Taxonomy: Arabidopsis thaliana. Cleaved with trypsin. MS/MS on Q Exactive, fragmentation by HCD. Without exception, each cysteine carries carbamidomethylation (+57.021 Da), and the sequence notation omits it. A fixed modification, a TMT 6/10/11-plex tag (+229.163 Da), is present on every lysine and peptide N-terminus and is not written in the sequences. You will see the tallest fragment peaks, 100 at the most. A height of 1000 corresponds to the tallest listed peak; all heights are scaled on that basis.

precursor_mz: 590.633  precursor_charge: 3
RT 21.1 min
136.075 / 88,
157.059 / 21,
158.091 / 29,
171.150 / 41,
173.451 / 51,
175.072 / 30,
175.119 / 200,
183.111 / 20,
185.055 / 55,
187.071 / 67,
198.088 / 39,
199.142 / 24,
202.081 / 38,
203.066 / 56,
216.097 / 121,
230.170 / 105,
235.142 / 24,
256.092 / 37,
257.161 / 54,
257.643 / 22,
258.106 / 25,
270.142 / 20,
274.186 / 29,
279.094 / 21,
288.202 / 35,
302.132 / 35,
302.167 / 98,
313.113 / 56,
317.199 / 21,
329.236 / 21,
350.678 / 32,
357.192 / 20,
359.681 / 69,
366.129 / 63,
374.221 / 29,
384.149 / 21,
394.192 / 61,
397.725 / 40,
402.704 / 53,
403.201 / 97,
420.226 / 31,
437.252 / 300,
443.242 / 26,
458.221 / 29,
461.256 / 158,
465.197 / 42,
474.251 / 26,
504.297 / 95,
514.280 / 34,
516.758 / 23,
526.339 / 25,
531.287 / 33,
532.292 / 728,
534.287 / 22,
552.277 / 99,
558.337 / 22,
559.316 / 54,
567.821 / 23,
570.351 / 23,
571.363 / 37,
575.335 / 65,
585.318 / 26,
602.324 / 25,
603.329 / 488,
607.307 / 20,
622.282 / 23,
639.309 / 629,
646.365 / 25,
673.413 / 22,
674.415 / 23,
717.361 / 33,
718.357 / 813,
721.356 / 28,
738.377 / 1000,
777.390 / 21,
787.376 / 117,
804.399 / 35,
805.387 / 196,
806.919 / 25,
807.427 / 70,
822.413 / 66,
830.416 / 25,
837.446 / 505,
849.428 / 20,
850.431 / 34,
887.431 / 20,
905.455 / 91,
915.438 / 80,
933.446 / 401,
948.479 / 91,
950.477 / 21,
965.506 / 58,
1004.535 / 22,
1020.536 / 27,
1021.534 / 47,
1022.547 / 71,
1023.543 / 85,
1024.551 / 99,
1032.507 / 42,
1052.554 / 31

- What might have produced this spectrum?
  * SGSAADSQVVSDYVR: very high, 99%

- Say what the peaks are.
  {"136.075": "Y immonium", "158.091": "y1-NH3+", "171.150": "internal VV-CO", "175.072": "internal DS-CO", "175.119": "y1+", "185.055": "internal DS-H2O", "187.071": "internal AD", "198.088": "internal SQ-H2O", "199.142": "internal VV", "203.066": "internal DS", "216.097": "internal SQ", "230.170": "intact tag", "257.161": "y2-NH3+", "258.106": "internal AAD", "274.186": "y2+", "302.132": "internal VSD", "317.199": "b1+", "366.129": "internal SDY", "374.221": "b2+", "420.226": "y3-NH3+", "437.252": "y3+", "443.242": "b3-H2O+", "461.256": "b3+", "465.197": "internal VSDY", "474.251": "y8-H2O++", "504.297": "a4+", "514.280": "b4-H2O+", "532.292": "b4+", "552.277": "y4+", "575.335": "a5+", "585.318": "b5-H2O+", "603.329": "b5+", "622.282": "y5-NH3+", "639.309": "y5+", "718.357": "b6+", "721.356": "y6-NH3+", "738.377": "y6+", "777.390": "a7+", "787.376": "b7-H2O+", "805.387": "b7+", "837.446": "y7+", "905.455": "a8+", "915.438": "b8-H2O+", "933.446": "b8+", "948.479": "y8-NH3+", "965.506": "y8+", "1032.507": "b9+"}

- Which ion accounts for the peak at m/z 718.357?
  The peak at m/z 718.357 is b6+: the first 6 residues (SGSAAD), charge 1+.

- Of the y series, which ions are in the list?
  y1, y2, y3, y4, y5, y6, y7 and y8.